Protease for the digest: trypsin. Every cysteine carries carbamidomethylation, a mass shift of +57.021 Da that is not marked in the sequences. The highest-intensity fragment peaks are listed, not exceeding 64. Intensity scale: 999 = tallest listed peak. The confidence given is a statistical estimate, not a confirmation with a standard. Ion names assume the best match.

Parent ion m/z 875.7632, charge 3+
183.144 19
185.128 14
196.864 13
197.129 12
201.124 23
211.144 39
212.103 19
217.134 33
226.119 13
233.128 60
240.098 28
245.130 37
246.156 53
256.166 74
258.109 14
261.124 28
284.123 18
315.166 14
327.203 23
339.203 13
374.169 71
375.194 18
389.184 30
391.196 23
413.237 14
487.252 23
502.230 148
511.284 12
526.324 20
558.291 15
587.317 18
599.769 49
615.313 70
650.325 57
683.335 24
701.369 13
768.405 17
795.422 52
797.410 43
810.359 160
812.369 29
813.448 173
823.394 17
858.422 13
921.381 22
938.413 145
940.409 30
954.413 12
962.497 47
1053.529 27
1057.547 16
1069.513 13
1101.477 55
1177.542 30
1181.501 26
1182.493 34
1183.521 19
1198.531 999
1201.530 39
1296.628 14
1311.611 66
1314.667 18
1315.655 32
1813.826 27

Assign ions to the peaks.
246.156 y2 | 650.325 y5 | 810.359 y6 | 938.413 y7 | 1101.477 y8 | 1198.531 y9 | 599.769 y9++ | 1311.611 y10 | 256.166 b3 | 327.203 b4 | 813.448 b9 | 1314.667 b13 | 921.381 y7-NH3 | 1181.501 y9-NH3 | 511.284 b6-H2O | 683.335 b8-NH3 | 211.144 LP internal | 217.134 PF-CO internal | 233.128 PY-CO internal | 240.098 EQ-H2O internal | 245.130 PF internal | 258.109 EQ internal | 261.124 PY internal | 339.203 QLP internal | 374.169 PFE internal | 389.184 PYQ internal | 487.252 LPFE internal | 502.230 PFEQ internal | 615.313 PFEQL internal

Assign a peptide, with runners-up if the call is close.
AALATTGNLPFEQLPYQCFQEAR
How sure: almost certain, 99%
Apparently also in the isolation window: LAEVLLPLVGNSEDPEQGSQEQFK (3+), giving 185.128 b2 | 413.237 b4 | 526.324 b5 | 823.394 y7 | 1177.542 y10